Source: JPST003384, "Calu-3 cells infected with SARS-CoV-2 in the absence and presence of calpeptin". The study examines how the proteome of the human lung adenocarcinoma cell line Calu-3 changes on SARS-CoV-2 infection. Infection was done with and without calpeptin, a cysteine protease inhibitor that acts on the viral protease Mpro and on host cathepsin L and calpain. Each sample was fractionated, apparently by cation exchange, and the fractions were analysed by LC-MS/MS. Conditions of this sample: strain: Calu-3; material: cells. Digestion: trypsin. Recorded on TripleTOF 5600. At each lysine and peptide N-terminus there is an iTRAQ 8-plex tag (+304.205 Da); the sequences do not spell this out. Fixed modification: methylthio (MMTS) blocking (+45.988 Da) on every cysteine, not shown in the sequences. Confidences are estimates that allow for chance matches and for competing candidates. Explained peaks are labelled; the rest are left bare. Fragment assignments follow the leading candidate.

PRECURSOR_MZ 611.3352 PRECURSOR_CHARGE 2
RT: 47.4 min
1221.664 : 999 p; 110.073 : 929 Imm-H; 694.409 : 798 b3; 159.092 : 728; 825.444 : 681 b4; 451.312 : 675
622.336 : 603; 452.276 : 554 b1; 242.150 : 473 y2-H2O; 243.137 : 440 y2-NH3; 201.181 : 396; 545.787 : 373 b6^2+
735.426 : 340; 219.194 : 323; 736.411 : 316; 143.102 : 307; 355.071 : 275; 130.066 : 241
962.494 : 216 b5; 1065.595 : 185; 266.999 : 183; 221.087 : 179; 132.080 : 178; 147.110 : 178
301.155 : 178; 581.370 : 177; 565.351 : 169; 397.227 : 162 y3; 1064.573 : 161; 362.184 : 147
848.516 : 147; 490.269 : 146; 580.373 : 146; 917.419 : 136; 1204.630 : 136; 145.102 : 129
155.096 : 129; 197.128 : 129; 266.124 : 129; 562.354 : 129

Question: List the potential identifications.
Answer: FLEMHQL (highly likely, 95%)

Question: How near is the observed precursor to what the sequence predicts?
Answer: Referenced to the computed m/z of 611.3338, the error is +2.3 ppm.

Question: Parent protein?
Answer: Phosphoserine aminotransferase (PSAT1, Q9Y617), residues 364 to 370.

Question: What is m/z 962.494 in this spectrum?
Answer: Assignment for m/z 962.494: b5, i.e. the first 5 residues (FLEMH), charge 1+.

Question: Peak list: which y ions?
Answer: y3.